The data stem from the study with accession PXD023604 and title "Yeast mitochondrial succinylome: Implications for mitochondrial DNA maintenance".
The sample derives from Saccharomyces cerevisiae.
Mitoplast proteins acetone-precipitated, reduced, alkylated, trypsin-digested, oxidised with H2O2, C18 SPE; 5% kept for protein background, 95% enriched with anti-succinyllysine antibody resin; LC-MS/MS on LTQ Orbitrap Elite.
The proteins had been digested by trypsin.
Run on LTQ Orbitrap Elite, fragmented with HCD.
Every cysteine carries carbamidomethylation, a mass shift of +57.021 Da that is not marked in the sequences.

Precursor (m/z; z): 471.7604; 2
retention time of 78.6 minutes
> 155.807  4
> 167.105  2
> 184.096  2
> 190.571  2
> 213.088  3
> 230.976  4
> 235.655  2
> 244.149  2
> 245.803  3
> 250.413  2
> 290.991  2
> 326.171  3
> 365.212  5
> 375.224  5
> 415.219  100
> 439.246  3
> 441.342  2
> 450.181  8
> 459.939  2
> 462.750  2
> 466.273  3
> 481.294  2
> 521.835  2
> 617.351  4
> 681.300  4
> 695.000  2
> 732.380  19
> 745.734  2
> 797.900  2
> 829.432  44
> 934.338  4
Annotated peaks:
213.09,internal PD
326.17,b3
375.22,y2
415.22,y6^2+
617.35,y4
732.38,y5
829.43,y6
Top hit: IPDLEK[Succinyl]K
Match confidence: likely, 65%
Other candidates: IPDLEKK[Succinyl], unlikely, 30%
Source protein: Heat shock protein 78, mitochondrial (HSP78, P33416)
Location: 441-447
Observed mass: 941.506 Da